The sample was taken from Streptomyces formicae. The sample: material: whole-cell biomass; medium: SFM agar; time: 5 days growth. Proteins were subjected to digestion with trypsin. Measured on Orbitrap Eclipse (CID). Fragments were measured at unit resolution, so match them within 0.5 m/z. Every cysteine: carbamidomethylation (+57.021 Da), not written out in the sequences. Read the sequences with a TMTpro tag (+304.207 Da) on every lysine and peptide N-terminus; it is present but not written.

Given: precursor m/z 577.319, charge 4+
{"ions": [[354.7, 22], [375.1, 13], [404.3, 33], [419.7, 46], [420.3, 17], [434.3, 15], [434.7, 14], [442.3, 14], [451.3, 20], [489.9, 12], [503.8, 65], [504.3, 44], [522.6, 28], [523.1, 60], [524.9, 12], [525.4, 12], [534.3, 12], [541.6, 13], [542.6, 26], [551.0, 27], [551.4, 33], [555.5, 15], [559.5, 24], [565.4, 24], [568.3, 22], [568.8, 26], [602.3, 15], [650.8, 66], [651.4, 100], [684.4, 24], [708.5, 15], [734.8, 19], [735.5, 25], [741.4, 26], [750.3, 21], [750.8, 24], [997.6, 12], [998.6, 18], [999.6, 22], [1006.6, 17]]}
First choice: HLEGPPAPPPSDVPHVLSR [99%]
Modifications: only the fixed ones; Calculated mass: 2305.2504 Da; Explained intensity: 45%; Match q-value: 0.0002; Protein's organism: Streptomyces formicae; Measured neutral mass: 2305.247 Da; Residues whose order the peaks leave open: P6-A7, P9-D12, P14-V16, L17-R19
Ion assignments:
* 650.8 = y12^2
* 503.8 = b7^2
* 523.1 = y15^3
* 419.7 = b5^2
* 404.3 = y7^2
* 741.4 = b4
* 684.4 = b3
* 750.8 = b12^2
* 354.7 = y6^2
* 734.8 = y14^2
* 1006.6 = b7
* 555.5 = b2
* 602.3 = y11^2
* 708.5 = y6
* 442.3 = b1
* 375.1 = y3